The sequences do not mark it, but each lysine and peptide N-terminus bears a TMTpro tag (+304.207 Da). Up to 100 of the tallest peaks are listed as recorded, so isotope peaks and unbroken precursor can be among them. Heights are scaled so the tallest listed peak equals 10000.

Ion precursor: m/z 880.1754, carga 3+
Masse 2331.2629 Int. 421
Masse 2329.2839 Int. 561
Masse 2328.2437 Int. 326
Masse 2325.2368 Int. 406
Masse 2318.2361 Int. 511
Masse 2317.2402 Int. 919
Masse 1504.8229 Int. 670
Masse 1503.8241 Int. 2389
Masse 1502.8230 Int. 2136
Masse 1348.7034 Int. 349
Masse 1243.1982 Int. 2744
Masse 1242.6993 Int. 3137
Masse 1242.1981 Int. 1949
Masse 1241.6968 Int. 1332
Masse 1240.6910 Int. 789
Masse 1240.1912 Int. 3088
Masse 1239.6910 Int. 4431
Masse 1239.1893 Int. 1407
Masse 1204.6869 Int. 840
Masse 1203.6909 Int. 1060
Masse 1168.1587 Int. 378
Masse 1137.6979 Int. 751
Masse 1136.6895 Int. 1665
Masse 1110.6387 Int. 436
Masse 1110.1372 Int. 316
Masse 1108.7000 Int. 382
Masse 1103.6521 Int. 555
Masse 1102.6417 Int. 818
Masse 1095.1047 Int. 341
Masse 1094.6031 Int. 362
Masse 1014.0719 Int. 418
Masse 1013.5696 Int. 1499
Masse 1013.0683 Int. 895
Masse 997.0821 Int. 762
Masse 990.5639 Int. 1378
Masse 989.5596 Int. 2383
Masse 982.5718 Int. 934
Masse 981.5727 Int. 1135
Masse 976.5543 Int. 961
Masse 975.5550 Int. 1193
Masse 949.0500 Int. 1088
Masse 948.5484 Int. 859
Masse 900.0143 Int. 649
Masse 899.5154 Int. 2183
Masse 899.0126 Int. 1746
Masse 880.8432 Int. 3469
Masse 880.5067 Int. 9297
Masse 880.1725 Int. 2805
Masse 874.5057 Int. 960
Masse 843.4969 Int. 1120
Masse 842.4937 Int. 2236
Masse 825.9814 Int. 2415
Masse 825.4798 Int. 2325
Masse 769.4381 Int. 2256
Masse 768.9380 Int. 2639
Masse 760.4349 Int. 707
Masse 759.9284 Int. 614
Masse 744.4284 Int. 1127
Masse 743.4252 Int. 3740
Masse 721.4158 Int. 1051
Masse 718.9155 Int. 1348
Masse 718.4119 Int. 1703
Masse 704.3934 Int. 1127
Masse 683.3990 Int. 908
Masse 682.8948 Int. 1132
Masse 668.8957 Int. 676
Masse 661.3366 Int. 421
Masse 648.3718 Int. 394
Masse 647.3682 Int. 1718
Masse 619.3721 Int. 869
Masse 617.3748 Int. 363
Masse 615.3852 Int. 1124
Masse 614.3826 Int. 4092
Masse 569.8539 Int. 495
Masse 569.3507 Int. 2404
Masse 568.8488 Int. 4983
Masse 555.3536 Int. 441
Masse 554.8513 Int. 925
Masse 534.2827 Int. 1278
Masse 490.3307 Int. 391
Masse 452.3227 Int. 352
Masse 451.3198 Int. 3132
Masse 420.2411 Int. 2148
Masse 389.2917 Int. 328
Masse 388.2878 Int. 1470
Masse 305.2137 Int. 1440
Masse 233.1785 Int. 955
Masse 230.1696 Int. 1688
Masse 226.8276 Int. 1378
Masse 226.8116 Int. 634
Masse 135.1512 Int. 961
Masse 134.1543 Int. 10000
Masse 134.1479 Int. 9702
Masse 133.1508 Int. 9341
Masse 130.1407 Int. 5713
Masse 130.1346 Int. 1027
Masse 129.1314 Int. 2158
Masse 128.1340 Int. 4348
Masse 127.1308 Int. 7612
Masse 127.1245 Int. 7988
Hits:
* DNIGKPMATLFVEYK: 0.99
Modifications: only the fixed ones | Formula: C103[13C]21H199N21[15N]6O32S | Monoisotopic mass: 2637.5022 Da | Explained intensity: 74% | Bonds covered: 14 of 14 | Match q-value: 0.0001 | Measured neutral mass: 2637.504 Da | Order not shown by the fragments: none
Fragment assignments:
  451.32 y1
  614.38 y2
  743.43 y3
  842.49 y4
  989.56 y5
  1102.64 y6
  1203.69 y7
  1502.82 y10
  1110.14 y14++
  420.24 b1
  534.28 b2
  647.37 b3
  704.39 b4
  1136.69 b5
  568.85 b5++
  617.37 b6++
  682.89 b7++
  718.41 b8++
  768.94 b9++
  825.48 b10++
  899.01 b11++
  948.55 b12++
  1013.07 b13++
  1094.60 b14++
  759.93 b9-H2O++
  619.37 a3
  1108.70 a5
  874.51 prec-NH3+++
  880.17 prec+++
  490.33 int GK
  661.34 int PMATLF
  305.21 cleaved tag
  127.12 tag reporter
  127.13 tag reporter
  128.13 tag reporter
  129.13 tag reporter
  130.13 tag reporter
  130.14 tag reporter
  133.15 tag reporter
  134.15 tag reporter
  134.15 tag reporter
  135.15 tag reporter
  452.32 y1 isotope
  569.35 b5++ isotope
  569.85 b5++ 2nd isotope
  615.39 y2 isotope
  648.37 b3 isotope
  683.40 b7++ isotope
  718.92 b8++ isotope
  744.43 y3 isotope
  760.43 b9-H2O++ isotope
  769.44 b9++ isotope
  825.98 b10++ isotope
  843.50 y4 isotope
  899.52 b11++ isotope
  900.01 b11++ 2nd isotope
  949.05 b12++ isotope
  990.56 y5 isotope
  1013.57 b13++ isotope
  1014.07 b13++ 2nd isotope
  1095.10 b14++ isotope
  1103.65 y6 isotope
  1110.64 y14++ isotope
  1137.70 b5 isotope
  1204.69 y7 isotope
  1503.82 y10 isotope
  1504.82 y10 2nd isotope

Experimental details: Proteins were subjected to digestion with trypsin. The measurements were made on Orbitrap Fusion Lumos.